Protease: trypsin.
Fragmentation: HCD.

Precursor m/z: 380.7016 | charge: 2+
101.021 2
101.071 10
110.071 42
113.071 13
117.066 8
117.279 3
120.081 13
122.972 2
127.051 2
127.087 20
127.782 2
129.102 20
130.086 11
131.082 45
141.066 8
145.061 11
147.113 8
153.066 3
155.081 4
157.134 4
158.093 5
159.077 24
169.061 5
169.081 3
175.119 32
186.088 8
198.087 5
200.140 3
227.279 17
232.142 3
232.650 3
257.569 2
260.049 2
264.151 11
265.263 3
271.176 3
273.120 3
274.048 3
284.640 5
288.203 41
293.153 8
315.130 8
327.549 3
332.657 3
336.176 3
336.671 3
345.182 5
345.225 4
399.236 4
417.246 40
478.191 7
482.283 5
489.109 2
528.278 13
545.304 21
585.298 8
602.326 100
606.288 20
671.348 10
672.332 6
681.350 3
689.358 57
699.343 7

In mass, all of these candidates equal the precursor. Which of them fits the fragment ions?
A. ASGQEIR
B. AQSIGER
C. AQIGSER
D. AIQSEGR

The answer is A, ASGQEIR. Compare the matched b and y ions: 8 for A, 3 for B, 3 for C and 4 for D.

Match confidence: 99%
Peak annotations: 101.071 imm. Q; 117.066 internal-SG-CO; 127.051 internal-SG-H2O; 131.082 a2; 141.066 b2-H2O; 145.061 internal-SG; 158.093 y1-NH3; 159.077 b2; 175.119 y1; 186.088 internal-GQ; 198.087 b3-H2O; 264.151 y4-H2O^2; 271.176 y2-NH3; 273.120 internal-SGQ; 288.203 y2; 293.153 y5-NH3^2; 315.130 internal-GQE; 336.176 y6-H2O^2; 336.671 y6-NH3^2; 345.182 y6^2; 399.236 y3-H2O; 417.246 y3; 528.278 y4-NH3; 545.304 y4; 585.298 y5-NH3; 602.326 y5; 671.348 y6-H2O; 672.332 y6-NH3; 689.358 y6